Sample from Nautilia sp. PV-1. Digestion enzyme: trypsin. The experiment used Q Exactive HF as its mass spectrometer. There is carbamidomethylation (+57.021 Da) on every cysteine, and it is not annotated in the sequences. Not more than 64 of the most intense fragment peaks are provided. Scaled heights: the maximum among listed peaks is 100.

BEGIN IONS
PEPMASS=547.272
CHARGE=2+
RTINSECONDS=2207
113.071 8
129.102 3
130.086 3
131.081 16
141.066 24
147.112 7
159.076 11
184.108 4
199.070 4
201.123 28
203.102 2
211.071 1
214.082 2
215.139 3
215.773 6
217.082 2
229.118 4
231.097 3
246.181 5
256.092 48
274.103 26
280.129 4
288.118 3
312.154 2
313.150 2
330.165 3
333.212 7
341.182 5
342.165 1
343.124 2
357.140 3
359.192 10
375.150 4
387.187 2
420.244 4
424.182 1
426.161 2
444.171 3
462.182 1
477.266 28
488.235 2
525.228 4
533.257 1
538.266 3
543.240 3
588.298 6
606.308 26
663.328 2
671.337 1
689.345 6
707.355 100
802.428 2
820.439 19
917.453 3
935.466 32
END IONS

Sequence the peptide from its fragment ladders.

Precursor m/z 547.272 at 2+ works out to 1092.529 Da neutral mass.

y series, read from the C-terminus, beginning at water plus a proton (19.018):
y1 147.112: +128.094 = K
y2 246.181: +99.069 = V
y3 333.212: +87.031 = S
y4 420.244: +87.032 = S
y5 477.266: +57.022 = G
y6 606.308: +129.042 = E
y7 707.355: +101.047 = T
y8 820.439: +113.084 = L/I
y9 935.466: +115.027 = D
What is left from the last y ion to MH+: 158.07 = perhaps A + S, or G + T (order unknown)

For the b series, read from the N-terminus and start from a proton (1.007):
b2 159.076: +158.069 = perhaps A + S, or G + T (order unknown)
b3 274.103: +115.027 = D
b4 387.187: +113.084 = L/I
b5 488.235: +101.048 = T

That gives [158.069]DLTEGSSVK; these steps do not settle the rest. L = Leu or Ile.

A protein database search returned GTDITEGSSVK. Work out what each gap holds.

GT weighs 158.069, for the gap of 158.069.
The peptide's calculated mass is 1092.530 Da.

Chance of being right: 99%
Peak labels: [(707.355, "y7"), (256.092, "b3-H2O"), (935.466, "y9"), (477.266, "y5"), (201.123, "int DI-CO"), (606.308, "y6"), (274.103, "b3"), (141.066, "b2-H2O"), (820.439, "y8"), (131.081, "a2"), (159.076, "b2"), (359.192, "a4"), (147.112, "y1"), (333.212, "y3"), (689.345, "y7-H2O"), (588.298, "y6-H2O"), (246.181, "y2"), (420.244, "y4"), (229.118, "int DI"), (199.070, "int TD-H2O"), (375.150, "int TEGS"), (129.102, "y1-H2O"), (231.097, "int TE"), (130.086, "y1-NH3"), (917.453, "y9-H2O"), (330.165, "int TDI"), (288.118, "int TEG"), (215.139, "int IT"), (538.266, "parent-H2O++"), (488.235, "b5"), (217.082, "int TD"), (203.102, "int TE-CO"), (387.187, "b4"), (312.154, "int TDI-H2O"), (802.428, "y8-H2O")]